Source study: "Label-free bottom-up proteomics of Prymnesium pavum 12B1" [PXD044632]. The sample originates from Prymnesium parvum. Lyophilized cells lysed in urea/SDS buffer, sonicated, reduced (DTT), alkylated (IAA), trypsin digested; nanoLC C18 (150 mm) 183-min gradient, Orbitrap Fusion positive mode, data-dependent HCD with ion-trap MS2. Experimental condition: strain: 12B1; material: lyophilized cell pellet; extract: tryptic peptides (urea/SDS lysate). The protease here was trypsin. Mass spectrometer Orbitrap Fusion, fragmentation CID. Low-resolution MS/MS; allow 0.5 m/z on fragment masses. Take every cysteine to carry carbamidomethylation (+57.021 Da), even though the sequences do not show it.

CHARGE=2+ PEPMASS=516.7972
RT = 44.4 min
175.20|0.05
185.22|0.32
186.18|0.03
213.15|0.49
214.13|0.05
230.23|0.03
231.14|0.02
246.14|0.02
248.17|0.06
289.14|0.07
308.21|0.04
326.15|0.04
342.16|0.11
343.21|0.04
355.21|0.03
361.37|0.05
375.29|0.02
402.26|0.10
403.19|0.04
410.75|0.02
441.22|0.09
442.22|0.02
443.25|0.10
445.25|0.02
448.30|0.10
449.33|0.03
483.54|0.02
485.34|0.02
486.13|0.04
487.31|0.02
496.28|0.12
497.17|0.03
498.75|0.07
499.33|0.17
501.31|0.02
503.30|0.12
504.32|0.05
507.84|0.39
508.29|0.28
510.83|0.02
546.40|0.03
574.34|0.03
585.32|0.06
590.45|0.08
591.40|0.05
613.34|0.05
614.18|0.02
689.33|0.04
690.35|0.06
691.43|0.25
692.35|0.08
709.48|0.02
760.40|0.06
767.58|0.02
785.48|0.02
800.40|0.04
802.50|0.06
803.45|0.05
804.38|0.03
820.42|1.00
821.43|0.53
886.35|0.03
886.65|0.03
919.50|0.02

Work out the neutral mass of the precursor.
Using (m/z − 1.00728) × 2, the mass is 1031.580 Da.

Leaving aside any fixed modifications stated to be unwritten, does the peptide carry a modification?
The answer is no.

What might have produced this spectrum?
LVETAASLTK
Confidence in the match: 0.99
Also possible: n/a

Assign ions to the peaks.
- a2+, 185.22
- b2+, 213.15
- y2-H2O+, 230.23
- y2+, 248.17
- b3+, 342.16
- y3+, 361.37
- b4+, 443.25
- y4+, 448.30
- y4+ iso1, 449.33
- b5-H2O+, 496.28
- b5-H2O+ iso1, 497.17
- y5-H2O+, 501.31
- parent-H2O++, 507.84
- b6+, 585.32
- y6+, 590.45
- y7+, 691.43
- y7+ iso1, 692.35
- b8+, 785.48
- y8-H2O+, 802.50
- y8+, 820.42
- y8+ iso1, 821.43
- y9+, 919.50